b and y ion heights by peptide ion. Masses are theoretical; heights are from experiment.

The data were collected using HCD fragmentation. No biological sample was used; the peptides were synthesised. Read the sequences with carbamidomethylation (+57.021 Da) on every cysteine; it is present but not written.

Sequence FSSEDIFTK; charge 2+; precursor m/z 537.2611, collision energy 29
147.11	6	y1
235.11	36	b2
248.16	10	y2
395.23	16	y3
420.21	2	y7++
463.73	1	y8++
508.31	10	y4
566.21	1	b5
623.34	17	y5
679.29	2	b6
752.38	15	y6
839.41	100	y7
926.45	68	y8

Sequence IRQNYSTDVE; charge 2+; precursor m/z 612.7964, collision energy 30
148.06	28	y1
247.13	19	y2
270.19	4	b2
338.18	5	b5++
362.16	1	y3
381.70	7	b6++
398.25	2	b3
463.20	2	y4
489.74	17	b8++
512.29	5	b4
675.36	21	b5
762.39	12	b6
863.44	8	b7
978.46	100	b8
1077.53	13	b9

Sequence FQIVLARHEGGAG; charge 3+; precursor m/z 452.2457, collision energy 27
147.08	8	y2
204.10	2	y3
261.12	3	y4
276.13	49	b2
377.68	2	y8++
389.22	5	b3
390.16	3	y5
434.23	18	y9++
483.29	1	b8++
483.76	32	y10++
488.29	1	b4
527.22	2	y6
540.30	100	y11++
547.81	1	b9++
576.32	2	b10++
604.33	23	y12++
604.83	29	b11++
640.35	2	b12++
683.32	4	y7
754.36	11	y8
867.44	20	y9
966.51	7	y10

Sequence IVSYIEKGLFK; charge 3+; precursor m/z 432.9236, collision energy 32
147.11	32	y1
213.16	25	b2
294.18	30	y2
300.19	2	b3
407.27	8	y3
417.76	34	y7++
463.26	2	b4
464.29	49	y4
499.29	47	y8++
542.81	81	y9++
592.38	47	y5
721.42	94	y6
834.51	100	y7
890.50	2	b8
997.57	21	y8
1084.60	19	y9

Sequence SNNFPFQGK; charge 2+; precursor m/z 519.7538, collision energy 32
147.11	4	y1
202.08	51	b2
204.13	20	y2
288.66	3	y5++
316.13	18	b3
332.19	16	y3
463.19	6	b4
479.26	16	y4
576.31	100	y5
723.38	20	y6
837.43	16	y7

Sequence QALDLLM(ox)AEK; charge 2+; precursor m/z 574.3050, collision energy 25
147.11	32	y1
200.10	33	b2
313.19	18	b3
347.19	25	y3
474.76	29	y8++
494.23	48	y4
607.31	100	y5
720.40	65	y6
835.42	94	y7
948.51	75	y8
1001.50	5	b9
1019.54	17	y9

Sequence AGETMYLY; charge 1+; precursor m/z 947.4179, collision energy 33
129.07	29	b2
182.08	34	y1
258.11	76	b3
295.17	40	y2
359.16	100	b4
490.20	61	b5
653.26	82	b6
766.34	22	b7

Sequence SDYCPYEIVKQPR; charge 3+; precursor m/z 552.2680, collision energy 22
203.07	15	b2
366.13	8	b3
400.23	1	y3
516.80	2	y8++
526.16	5	b4
528.33	1	y4
565.32	100	y9++
645.34	54	y10++
726.87	49	y11++
784.38	5	y12++
1129.64	1	y9